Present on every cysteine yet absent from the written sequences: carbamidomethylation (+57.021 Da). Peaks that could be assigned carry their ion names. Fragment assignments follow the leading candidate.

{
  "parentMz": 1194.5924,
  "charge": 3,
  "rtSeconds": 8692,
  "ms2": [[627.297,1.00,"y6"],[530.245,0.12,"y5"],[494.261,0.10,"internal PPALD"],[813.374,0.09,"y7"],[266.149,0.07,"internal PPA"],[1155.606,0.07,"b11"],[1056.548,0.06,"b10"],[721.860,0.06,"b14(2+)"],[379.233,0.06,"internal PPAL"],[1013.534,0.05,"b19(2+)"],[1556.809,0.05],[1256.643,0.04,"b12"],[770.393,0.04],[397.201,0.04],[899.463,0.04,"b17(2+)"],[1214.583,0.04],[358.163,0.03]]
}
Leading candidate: TKPNIGSLMNVTADILELDVESVDVDWPPALDD [90%]
Molecular formula: C157H249N37O56S
Calculated mass: 3580.7495 Da
Share of listed intensity explained: 90%
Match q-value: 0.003
Observed mass: 3580.755 Da

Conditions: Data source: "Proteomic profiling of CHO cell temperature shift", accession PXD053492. The biological material was derived from Cricetulus griseus. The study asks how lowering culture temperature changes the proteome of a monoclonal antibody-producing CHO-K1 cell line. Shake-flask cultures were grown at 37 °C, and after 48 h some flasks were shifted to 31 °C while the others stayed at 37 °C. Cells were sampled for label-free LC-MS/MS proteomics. Sample details: strain: CHO-K1 (monoclonal antibody producing); material: cells; medium: SFM-II; treatment: 37 °C (no shift). Digestion: trypsin. How were the spectra acquired? On Orbitrap Eclipse, using HCD.